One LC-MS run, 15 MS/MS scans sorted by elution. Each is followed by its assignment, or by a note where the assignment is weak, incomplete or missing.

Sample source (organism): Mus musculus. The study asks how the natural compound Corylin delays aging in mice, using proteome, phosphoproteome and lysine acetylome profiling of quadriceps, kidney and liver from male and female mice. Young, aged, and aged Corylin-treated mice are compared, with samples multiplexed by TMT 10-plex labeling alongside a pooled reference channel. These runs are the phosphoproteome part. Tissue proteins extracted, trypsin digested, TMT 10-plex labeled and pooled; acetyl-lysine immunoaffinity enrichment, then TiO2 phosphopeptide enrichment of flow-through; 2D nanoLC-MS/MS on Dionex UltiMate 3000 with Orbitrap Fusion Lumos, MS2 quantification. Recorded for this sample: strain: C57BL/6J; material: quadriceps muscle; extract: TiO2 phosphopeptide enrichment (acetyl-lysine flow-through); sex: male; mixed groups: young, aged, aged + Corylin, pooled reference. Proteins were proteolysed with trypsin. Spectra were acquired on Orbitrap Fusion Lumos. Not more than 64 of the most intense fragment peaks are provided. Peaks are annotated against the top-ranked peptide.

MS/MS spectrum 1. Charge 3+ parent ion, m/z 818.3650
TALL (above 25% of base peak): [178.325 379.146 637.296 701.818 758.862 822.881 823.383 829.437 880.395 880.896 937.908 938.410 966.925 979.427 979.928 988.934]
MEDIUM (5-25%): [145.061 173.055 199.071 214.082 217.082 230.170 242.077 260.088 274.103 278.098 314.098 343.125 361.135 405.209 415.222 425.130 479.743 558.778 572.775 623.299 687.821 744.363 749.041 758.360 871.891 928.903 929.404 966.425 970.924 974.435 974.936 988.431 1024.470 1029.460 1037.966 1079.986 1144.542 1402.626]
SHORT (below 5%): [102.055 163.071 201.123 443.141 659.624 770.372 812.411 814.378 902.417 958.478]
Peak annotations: imm(E) 102.055, y2-H2O 145.061, y2 163.071, N(+0.98)G internal 173.055, DT-H2O internal 199.071, TV internal 201.123, DT internal 217.082, whole tag 230.170, y3-H2O 260.088, TN(+0.98)G internal 274.103, y3 278.098, y4-H2O 361.135, y4 379.146, b6++ 415.222, b7++ 479.743, b9++ 572.775, b10++ 637.296, b11++ 701.818, b12++ 758.360, b12++ iso1 758.862, b6-NH3 812.411, b13++ 822.881, b13++ iso1 823.383, b6 829.437, b14++ 880.395, b14++ iso1 880.896, b15-H2O++ 928.903, b15-H2O++ iso1 929.404, b15++ 937.908, b15++ iso1 938.410, b7 958.478, b16-H2O++ 979.427, b16-H2O++ iso1 979.928, b16++ 988.431, b16++ iso1 988.934, b17-NH3++ 1029.460, b17++ 1037.966, b18-NH3++ 1079.986, b9 1144.542, b11 1402.626
Best hit: (+229.16)-RSGPSDEGEEEIEDDTVTN(+0.98)GS
Estimated probability: 85%
Calculated monoisotopic mass: 2452.0564 Da
Cleavages seen: 13 of 20

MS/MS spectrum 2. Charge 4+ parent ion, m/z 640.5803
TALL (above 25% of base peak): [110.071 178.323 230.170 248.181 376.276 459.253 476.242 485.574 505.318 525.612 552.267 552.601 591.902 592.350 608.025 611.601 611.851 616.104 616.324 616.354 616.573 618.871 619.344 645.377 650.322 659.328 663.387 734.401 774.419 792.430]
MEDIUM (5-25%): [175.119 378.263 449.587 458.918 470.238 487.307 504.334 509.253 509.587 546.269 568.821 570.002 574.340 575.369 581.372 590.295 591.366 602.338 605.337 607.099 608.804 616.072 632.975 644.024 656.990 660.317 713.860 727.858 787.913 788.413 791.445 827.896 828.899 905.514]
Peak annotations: imm(H) 110.071, whole tag 230.170, y1 376.276, b7+++ 485.574, y2-H2O 487.307, y2 505.318, b8+++ 509.253, b8+++ iso1 509.587, b9+++ 552.267, b9+++ iso1 552.601, b5++ 568.821, y3-H2O 574.340, y3 592.350, b11+++ 632.975, y4-H2O 645.377, b6-H2O++ 650.322, b6++ 659.328, y4 663.387, b7++ 727.858, y5-H2O 774.419, y5 792.430, b9++ 827.896, y6 905.514
Best hit: (+229.16)-QK(+229.16)YEET(+79.97)HAELEASQ(+0.98)K(+229.16)
Estimated probability: 85%
Calculated monoisotopic mass: 2558.2874 Da
Cleavages seen: 10 of 14

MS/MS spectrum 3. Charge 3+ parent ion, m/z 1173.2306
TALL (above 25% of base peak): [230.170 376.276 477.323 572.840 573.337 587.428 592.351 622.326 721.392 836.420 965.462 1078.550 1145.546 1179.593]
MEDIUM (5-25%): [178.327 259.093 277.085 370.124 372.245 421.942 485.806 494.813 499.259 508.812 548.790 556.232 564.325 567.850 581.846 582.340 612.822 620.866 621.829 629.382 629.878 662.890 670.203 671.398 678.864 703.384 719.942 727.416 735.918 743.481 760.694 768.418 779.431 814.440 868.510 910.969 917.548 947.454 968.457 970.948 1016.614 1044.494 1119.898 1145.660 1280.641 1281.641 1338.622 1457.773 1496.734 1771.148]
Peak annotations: whole tag 230.170, M(+15.99)E internal 277.085, b3-H3PO4++ 372.245, y1 376.276, y2 477.323, b5-H2O++ 499.259, b6-H3PO4++ 508.812, b6-H2O++ 548.790, b7-H3PO4++ 572.840, b7-H3PO4++ iso1 573.337, b1 587.428, y3 592.351, b7-H2O++ 612.822, b7++ 621.829, b7++ iso1 622.326, b8-H3PO4++ 629.382, b8-H3PO4++ iso1 629.878, y4-H2O 703.384, y4 721.392, b3-H3PO4 743.481, y5 836.420, b5-H3PO4 917.548, y6-H2O 947.454, y6 965.462, b6-H3PO4 1016.614, y7 1078.550, y8 1179.593, y9 1280.641, y9 iso1 1281.641, y22++ 1338.622
Best hit: (+229.16)-K(+229.16)SS(+79.97)SSVQLM(+15.99)ESSESTNTTIEDEDTK(+229.16) as its M+1 isotope
Estimated probability: 55%
Next best: (+229.16)-K(+229.16)S(+79.97)SSSVQLM(+15.99)ESSESTNTTIEDEDTK(+229.16) as its M+1 isotope (confidence 25%); (+229.16)-K(+229.16)SSSS(+79.97)VQLM(+15.99)ESSESTNTTIEDEDTK(+229.16) as its M+1 isotope (confidence 5%); (+229.16)-K(+229.16)S(+79.97)SSSVQLM(+15.99)ESSESTN(+0.98)TTIEDEDTK(+229.16) (confidence 5%)

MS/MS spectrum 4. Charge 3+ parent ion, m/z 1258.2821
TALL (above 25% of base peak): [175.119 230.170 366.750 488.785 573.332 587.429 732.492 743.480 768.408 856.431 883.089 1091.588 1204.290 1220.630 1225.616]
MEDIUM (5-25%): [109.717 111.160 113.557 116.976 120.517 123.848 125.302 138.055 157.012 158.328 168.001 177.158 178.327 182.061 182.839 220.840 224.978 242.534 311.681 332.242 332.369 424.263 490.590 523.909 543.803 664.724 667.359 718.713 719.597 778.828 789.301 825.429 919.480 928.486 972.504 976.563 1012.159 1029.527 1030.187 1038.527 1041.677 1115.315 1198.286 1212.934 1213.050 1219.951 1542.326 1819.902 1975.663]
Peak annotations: y1 175.119, whole tag 230.170, y4++ 366.750, y5++ 424.263, y6++ 488.785, b1 587.429, y9++ 667.359, y4 732.492, b3-H3PO4 743.480, y11++ 768.408, y12++ 825.429, b4 928.486, y6 976.563, y7 1091.588, y8 1220.630, b7-NH3 1225.616
Best hit: (+229.16)-K(+229.16)SS(+79.97)SSVQLM(+15.99)ESSESTNTTIEDEDTK(+229.16)VR as its M+1 isotope
Estimated probability: 30%
Next best: (+229.16)-K(+229.16)S(+79.97)SSSVQ(+0.98)LM(+15.99)ESSESTNTTIEDEDTK(+229.16)VR (confidence 15%); (+229.16)-K(+229.16)S(+79.97)SSSVQLM(+15.99)ESSESTNTTIEDEDTK(+229.16)VR as its M+1 isotope (confidence 15%); (+229.16)-K(+229.16)SSS(+79.97)SVQLM(+15.99)ESSESTNTTIEDEDTK(+229.16)VR as its M+1 isotope (confidence 15%)

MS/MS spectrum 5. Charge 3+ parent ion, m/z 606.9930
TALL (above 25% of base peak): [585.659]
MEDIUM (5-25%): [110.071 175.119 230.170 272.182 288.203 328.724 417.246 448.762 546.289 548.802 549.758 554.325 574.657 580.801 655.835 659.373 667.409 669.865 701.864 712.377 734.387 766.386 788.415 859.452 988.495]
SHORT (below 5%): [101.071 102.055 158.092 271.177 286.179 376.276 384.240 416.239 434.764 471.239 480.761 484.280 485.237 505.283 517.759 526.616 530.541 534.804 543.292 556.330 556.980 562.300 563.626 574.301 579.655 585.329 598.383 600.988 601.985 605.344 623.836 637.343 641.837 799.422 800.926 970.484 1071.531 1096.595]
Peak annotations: imm(E) 102.055, y1-NH3 158.092, y1 175.119, whole tag 230.170, y2-NH3 271.177, b3++ 286.179, y2 288.203, b5++ 416.239, y3 417.246, b6++ 480.761, y4 546.289, b3-NH3 554.325, b8++ 580.801, parent-CH4SO+++ 585.659, parent-H2O+++ 600.988, b9++ 637.343, y5 659.373, b4-NH3 667.409, b10++ 701.864, b11++ 766.386, y6 788.415, y7 859.452, y8-H2O 970.484, y8 988.495, y9-CH4SO 1071.531, b8-CH4SO 1096.595
Best hit: (+229.16)-RANLM(+15.99)Q(+0.98)AEIEELR
Estimated probability: 99%
Calculated monoisotopic mass: 1817.9508 Da
Cleavages seen: 9 of 12

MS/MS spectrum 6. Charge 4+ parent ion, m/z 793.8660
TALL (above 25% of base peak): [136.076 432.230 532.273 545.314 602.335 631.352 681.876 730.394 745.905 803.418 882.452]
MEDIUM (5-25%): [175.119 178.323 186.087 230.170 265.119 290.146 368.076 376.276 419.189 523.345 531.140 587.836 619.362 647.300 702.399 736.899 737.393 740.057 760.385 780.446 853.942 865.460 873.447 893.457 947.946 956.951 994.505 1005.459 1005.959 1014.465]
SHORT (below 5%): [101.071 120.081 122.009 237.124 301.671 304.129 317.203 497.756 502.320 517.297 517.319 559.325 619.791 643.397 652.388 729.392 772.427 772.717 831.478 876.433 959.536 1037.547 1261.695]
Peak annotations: imm(Q) 101.071, imm(Y) 136.076, y1 175.119, GQ internal 186.087, whole tag 230.170, YT-CO internal 237.124, YT internal 265.119, y2 290.146, b1 317.203, y3 419.189, b2 432.230, SGK(+229.16) internal 502.320, a3 517.319, y4 532.273, b3 545.314, y7++ 559.325, y8++ 587.836, b4 602.335, y9++ 631.352, GK(+229.16)LD internal 643.397, y5 647.300, y10++ 681.876, a5 702.399, b5 730.394, y11-H2O++ 736.899, y11-NH3++ 737.393, y11++ 745.905, y6 760.385, y12++ 803.418, y13++ 853.942, a6 865.460, y14-H2O++ 873.447, b6-NH3 876.433, y14++ 882.452, b6 893.457, y15-H2O++ 947.946, y15++ 956.951, b7 994.505, y16-H2O++ 1005.459, y16-NH3++ 1005.959, y16++ 1014.465, y9 1261.695
Best hit: (+229.16)-SDIGQYTC(+45.99)DC(+45.99)GTDQTSGK(+229.16)LDIEDR as its M+2 isotope
Estimated probability: 99%
Calculated monoisotopic mass: 3169.4078 Da
Cleavages seen: 23 of 23

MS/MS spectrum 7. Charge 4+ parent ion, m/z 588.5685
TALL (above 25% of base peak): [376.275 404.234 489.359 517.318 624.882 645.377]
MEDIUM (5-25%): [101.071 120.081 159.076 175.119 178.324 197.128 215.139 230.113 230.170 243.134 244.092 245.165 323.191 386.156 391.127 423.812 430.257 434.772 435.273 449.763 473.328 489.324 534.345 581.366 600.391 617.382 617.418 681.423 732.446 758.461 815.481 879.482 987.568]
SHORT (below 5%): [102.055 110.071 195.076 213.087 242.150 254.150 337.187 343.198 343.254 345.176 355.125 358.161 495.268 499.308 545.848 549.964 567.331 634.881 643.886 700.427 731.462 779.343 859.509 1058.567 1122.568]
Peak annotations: imm(Q) 101.071, imm(E) 102.055, TG internal 159.076, IT-H2O internal 197.128, IT internal 215.139, TGA internal 230.113, whole tag 230.170, IQ internal 242.150, LE internal 243.134, DQ internal 244.092, QIT internal 343.198, LED internal 358.161, y1 376.275, DQM(+15.99) internal 391.127, b2 404.234, a3 489.324, y2 489.359, b3-H2O 499.308, b3 517.318, y3-NH3 600.391, a4 617.382, y3 617.418, b4 645.377, y4 732.446, b5 758.461, y5-CH4SO 815.481, b6 859.509, y5 879.482, b8 987.568, y7-CH4SO 1058.567, y7 1122.568
Best hit: (+229.16)-SSIQITGALEDQM(+15.99)N(+0.98)QLK(+229.16)
Estimated probability: 95%
Calculated monoisotopic mass: 2350.2456 Da
Cleavages seen: 12 of 16

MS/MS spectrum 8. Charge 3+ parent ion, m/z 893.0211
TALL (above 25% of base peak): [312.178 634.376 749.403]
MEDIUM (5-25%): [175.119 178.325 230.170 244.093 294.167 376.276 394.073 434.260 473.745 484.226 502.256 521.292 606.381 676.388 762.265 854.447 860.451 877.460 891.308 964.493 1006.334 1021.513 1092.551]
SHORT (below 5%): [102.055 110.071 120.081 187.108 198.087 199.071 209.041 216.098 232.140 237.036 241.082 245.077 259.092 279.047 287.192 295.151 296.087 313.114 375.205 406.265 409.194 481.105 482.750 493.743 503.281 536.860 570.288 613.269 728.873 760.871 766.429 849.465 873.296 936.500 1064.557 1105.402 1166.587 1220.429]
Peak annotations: imm(E) 102.055, imm(H) 110.071, imm(F) 120.081, y1 175.119, QS-H2O internal 198.087, SC(+45.99)-CO internal 209.041, QS internal 216.098, whole tag 230.170, SC(+45.99) internal 237.036, DQ internal 244.093, ED internal 245.077, C(+45.99)E internal 279.047, b1 287.192, y2-H2O 294.167, y2-NH3 295.151, y2 312.178, C(+45.99)ED internal 394.073, a2 406.265, y3-H2O 409.194, b2 434.260, SC(+45.99)ED internal 481.105, y4 484.226, b3-H2O 503.281, b3 521.292, a4 606.381, y5 613.269, b4 634.376, b5 749.403, y6 762.265, a6 849.465, y7-H2O 873.296, b6 877.460, y7 891.308, a7 936.500, b7 964.493, y8 1006.334, b8 1021.513, a9 1064.557, b9 1092.551, y9 1105.402, y10 1220.429
Best hit: (+229.16)-GFSLDQSGASC(+45.99)EDVDEC(+45.99)EGN(+0.98)HR
Estimated probability: 99%
Calculated monoisotopic mass: 2676.0399 Da
Cleavages seen: 18 of 21

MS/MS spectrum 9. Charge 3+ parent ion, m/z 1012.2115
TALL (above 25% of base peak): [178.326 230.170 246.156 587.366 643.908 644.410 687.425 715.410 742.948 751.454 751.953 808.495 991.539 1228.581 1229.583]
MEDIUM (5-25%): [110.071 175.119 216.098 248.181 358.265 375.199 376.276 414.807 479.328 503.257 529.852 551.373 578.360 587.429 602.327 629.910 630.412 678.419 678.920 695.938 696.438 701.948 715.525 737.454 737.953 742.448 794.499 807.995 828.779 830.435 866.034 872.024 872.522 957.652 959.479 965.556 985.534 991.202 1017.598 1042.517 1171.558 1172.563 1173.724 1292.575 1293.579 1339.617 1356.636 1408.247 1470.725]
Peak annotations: y1 175.119, SQ internal 216.098, whole tag 230.170, y2 246.156, b1 358.265, y3 375.199, b3++ 414.807, b4++ 479.328, y4 503.257, b5++ 529.852, b6-H2O++ 578.360, b6++ 587.366, y5 602.327, b7++ 643.908, b7++ iso1 644.410, b8-H2O++ 678.419, b8-H2O++ iso1 678.920, b8++ 687.425, y6 715.410, b2 715.525, b9-H2O++ 742.448, b9-H2O++ iso1 742.948, b9++ 751.454, b9++ iso1 751.953, b10++ 807.995, y7 830.435, b11++ 872.024, b11++ iso1 872.522, b4 957.652, y8 959.479, y9-CH4SO 1042.517, y10-CH4SO 1171.558, y10-CH4SO iso1 1172.563, b6 1173.724, y11-CH4SO 1228.581, y11-CH4SO iso1 1229.583, y11 1292.575, y11 iso1 1293.579, y12-CH4SO 1356.636
Best hit: (+229.16)-KK(+229.16)LETDISQIQGEM(+15.99)EDIVQEAR
Estimated probability: 95%
Calculated monoisotopic mass: 3033.6058 Da
Cleavages seen: 19 of 21

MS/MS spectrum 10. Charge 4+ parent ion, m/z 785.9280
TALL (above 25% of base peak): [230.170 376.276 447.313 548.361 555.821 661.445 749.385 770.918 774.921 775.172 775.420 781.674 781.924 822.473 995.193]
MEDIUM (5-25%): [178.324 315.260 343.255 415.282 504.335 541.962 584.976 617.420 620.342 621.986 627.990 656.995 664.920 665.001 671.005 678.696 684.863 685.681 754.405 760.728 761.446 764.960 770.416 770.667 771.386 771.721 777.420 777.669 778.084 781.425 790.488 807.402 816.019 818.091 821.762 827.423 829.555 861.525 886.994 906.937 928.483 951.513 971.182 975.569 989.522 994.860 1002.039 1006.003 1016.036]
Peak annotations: none
Best hit: no peptide assigned

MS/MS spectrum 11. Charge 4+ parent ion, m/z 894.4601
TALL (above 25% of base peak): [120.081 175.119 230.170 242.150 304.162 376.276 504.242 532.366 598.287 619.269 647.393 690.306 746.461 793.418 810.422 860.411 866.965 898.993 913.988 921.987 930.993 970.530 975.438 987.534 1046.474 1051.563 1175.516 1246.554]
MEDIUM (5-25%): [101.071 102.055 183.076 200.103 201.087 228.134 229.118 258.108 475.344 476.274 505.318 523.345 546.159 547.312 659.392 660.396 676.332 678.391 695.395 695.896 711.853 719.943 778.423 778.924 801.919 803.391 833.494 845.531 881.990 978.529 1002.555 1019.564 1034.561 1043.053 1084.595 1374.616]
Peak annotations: imm(Q) 101.071, imm(E) 102.055, y1 175.119, AE-H2O internal 183.076, QA internal 200.103, AE internal 201.087, QV internal 228.134, DL internal 229.118, whole tag 230.170, LQ internal 242.150, ADA internal 258.108, y2 304.162, y4 504.242, y5 619.269, y6 690.306, b8++ 695.896, b10-NH3++ 801.919, y7 803.391, y8 860.411, b11++ 866.965, b12-H2O++ 921.987, y9 975.438, b14-NH3++ 1043.053, y10 1046.474, b14++ 1051.563, y11 1175.516, y12 1246.554, y13 1374.616
Best hit: (+229.16)-MVALMQ(+0.98)EK(+229.16)NDLQLQVQAEADGLADAEER
Estimated probability: 65%
Next best: (+229.16)-MVALMQEK(+229.16)N(+0.98)DLQLQVQAEADGLADAEER (confidence 15%)
Positional isomers that this scan does not fully resolve.

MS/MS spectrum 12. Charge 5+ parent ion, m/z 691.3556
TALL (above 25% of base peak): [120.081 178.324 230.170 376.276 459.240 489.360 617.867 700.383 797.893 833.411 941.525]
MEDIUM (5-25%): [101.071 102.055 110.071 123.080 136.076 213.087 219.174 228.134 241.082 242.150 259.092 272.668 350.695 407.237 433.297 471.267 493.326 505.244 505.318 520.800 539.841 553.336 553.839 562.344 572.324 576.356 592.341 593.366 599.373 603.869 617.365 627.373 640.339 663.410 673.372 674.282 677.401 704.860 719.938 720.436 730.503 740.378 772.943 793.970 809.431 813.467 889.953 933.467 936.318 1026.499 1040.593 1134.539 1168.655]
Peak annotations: imm(Q) 101.071, imm(E) 102.055, whole tag 230.170, y1 376.276, b2 459.240, y2 489.360, b3 572.324, b4 700.383, y4 730.503, b5 813.467, b6 941.525, b7 1040.593, b8 1168.655
Best hit: (+229.16)-NDLQLQVQSEADSLADAEERC(+45.99)EQLIK(+229.16) as its M+3 isotope
Estimated probability: 90%
Calculated monoisotopic mass: 3448.7220 Da
Cleavages seen: 10 of 25

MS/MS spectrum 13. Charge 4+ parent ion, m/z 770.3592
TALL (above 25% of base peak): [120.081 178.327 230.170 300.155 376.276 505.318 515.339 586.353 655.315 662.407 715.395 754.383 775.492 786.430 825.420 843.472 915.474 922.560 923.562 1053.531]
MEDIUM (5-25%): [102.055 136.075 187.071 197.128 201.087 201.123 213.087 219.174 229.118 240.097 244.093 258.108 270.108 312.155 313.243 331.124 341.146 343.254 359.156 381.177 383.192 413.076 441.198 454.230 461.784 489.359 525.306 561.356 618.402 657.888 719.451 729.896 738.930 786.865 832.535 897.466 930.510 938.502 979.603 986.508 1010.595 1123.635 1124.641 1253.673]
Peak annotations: imm(E) 102.055, imm(F) 120.081, imm(Y) 136.075, whole tag 230.170, ALD internal 300.155, b1 343.254, y1 376.276, y2 505.318, y3 618.402, b3 655.315, b4 754.383, b5 825.420, b6 938.502, b7 1053.531
Best hit: (+229.16)-LC(+45.99)YVALDFEQEMATAAS(+79.97)SSSLEK(+229.16) as its M+1 isotope
Estimated probability: 20%
Next best: (+229.16)-LC(+45.99)YVALDFEQEMATAASS(+79.97)SSLEK(+229.16) as its M+1 isotope (confidence 20%); (+229.16)-LC(+45.99)YVALDFEQEMATAASSSS(+79.97)LEK(+229.16) as its M+1 isotope (confidence 20%); (+229.16)-LC(+45.99)YVALDFEQEMATAASSS(+79.97)SLEK(+229.16) as its M+1 isotope (confidence 15%)
Positional isomers that this scan does not fully resolve.

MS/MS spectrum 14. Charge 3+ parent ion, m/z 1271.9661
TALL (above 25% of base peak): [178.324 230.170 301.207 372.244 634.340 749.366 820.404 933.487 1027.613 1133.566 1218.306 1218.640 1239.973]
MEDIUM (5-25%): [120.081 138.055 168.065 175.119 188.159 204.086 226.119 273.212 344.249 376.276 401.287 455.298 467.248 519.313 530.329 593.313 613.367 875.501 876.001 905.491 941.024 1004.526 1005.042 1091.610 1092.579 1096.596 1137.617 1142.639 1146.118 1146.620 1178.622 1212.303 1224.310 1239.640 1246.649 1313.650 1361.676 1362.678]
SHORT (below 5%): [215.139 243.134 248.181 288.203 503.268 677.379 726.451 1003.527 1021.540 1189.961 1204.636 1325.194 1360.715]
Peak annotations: imm(F) 120.081, y1 175.119, TL internal 215.139, whole tag 230.170, EL internal 243.134, a1 273.212, y2 288.203, b1 301.207, a2 344.249, b2 372.244, y3 401.287, b3 519.313, y4 530.329, y5-CH4SO 613.367, b4 634.340, y6-CH4SO 726.451, b5 749.366, b6 820.404, a7 905.491, b7 933.487, b8 1004.526, y9-CH4SO 1027.613, y9 1091.610, b9 1133.566, y10-CH4SO 1142.639, b10 1246.649, b11 1361.676, b11 iso1 1362.678
Best hit: (+229.16)-AAFDDAIAELDT(+79.97)LSEESYK(+229.16)DSTLIM(+15.99)Q(+0.98)LLR
Estimated probability: 80%

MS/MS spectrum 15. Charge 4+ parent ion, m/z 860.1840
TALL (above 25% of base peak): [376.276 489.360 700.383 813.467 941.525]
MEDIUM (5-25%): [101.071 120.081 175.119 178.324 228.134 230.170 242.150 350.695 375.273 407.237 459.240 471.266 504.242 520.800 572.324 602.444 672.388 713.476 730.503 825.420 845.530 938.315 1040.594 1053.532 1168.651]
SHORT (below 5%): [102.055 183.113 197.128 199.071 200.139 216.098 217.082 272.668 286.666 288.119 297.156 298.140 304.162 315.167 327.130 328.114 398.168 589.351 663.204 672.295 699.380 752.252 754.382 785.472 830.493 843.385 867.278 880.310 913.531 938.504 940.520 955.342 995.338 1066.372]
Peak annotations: imm(Q) 101.071, imm(E) 102.055, SE-H2O internal 199.071, QV-CO internal 200.139, QS internal 216.098, SE internal 217.082, QV internal 228.134, whole tag 230.170, LQ internal 242.150, SEA internal 288.119, VQS-H2O internal 297.156, VQS internal 315.167, y1 376.276, b2 459.240, y2 489.360, b3 572.324, y3 602.444, a4 672.388, b4 700.383, y4-NH3 713.476, y4 730.503, a5 785.472, b5 813.467, y5 845.530, a6 913.531, b6 941.525, b7 1040.594, b8 1168.651
Best hit: (+229.16)-NDLQLQVQSEADSLADAEERC(+47.98)DQLIK(+229.16)
Estimated probability: 30%